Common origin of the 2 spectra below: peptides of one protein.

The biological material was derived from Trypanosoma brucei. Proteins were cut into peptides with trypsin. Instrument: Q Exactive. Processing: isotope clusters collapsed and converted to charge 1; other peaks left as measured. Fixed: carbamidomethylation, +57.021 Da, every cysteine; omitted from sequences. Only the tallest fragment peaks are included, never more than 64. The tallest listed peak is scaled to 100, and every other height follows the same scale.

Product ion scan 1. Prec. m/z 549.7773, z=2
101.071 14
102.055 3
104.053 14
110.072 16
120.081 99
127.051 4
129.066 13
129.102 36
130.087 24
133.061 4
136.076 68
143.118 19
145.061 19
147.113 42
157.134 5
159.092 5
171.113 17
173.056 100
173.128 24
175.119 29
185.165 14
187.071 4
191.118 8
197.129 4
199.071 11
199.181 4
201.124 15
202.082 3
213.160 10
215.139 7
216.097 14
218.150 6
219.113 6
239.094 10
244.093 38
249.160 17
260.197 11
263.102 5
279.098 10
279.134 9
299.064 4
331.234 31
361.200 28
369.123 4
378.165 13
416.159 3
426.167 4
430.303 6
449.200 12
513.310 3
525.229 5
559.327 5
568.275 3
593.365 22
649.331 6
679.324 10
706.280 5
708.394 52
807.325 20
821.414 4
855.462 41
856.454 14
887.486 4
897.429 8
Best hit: DGAFDYVALK, confident, 99%
Peak annotations:
m/z 173.056: b2
m/z 120.081: F immonium
m/z 136.076: Y immonium
m/z 708.394: y6
m/z 147.113: y1
m/z 855.462: y7
m/z 244.093: b3
m/z 129.102: y1-H2O
m/z 331.234: y3
m/z 130.087: y1-NH3
m/z 593.365: y5
m/z 145.061: a2
m/z 143.118: internal VA-CO
m/z 171.113: internal VA
m/z 101.071: internal GA-CO
m/z 216.097: a3
m/z 378.165: internal DYV
m/z 129.066: internal GA
m/z 449.200: internal DYVA
m/z 260.197: y2
m/z 279.098: internal DY
m/z 191.118: internal AF-CO
m/z 430.303: y4
m/z 219.113: internal AF
m/z 263.102: internal FD
m/z 426.167: internal FDY

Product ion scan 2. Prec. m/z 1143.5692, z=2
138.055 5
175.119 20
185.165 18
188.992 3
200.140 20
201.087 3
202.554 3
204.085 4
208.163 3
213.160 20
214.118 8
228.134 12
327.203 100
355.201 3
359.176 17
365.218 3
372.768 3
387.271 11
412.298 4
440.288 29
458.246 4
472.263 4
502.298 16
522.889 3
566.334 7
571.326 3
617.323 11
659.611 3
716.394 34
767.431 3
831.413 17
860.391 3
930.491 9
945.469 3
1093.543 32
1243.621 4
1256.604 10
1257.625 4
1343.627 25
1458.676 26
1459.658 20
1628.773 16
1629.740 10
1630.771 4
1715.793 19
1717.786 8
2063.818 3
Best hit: IVNLMSGIDSYYVDVDDLVR, confident, 99%
Peak annotations:
m/z 327.203: b3
m/z 716.394: y6
m/z 1093.543: y9
m/z 440.288: b4
m/z 1458.676: y12
m/z 1343.627: y11
m/z 213.160: b2
m/z 200.140: internal NL-CO
m/z 175.119: y1
m/z 1715.793: y15
m/z 185.165: a2
m/z 831.413: y7
m/z 359.176: internal NLM
m/z 502.298: y4
m/z 1628.773: y14
m/z 228.134: internal NL
m/z 617.323: y5
m/z 387.271: y3
m/z 1256.604: y10
m/z 930.491: y8
m/z 214.118: internal VN
m/z 571.326: b5

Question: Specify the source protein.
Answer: Ribonucleoside-diphosphate reductase large subunit (RNR1, O15909).

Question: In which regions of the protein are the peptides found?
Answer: IVNLMSGIDSYYVDVDDLVR (27-46), DGAFDYVALK (467-476).

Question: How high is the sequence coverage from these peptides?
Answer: That is 30 of 838 residues, so 4%.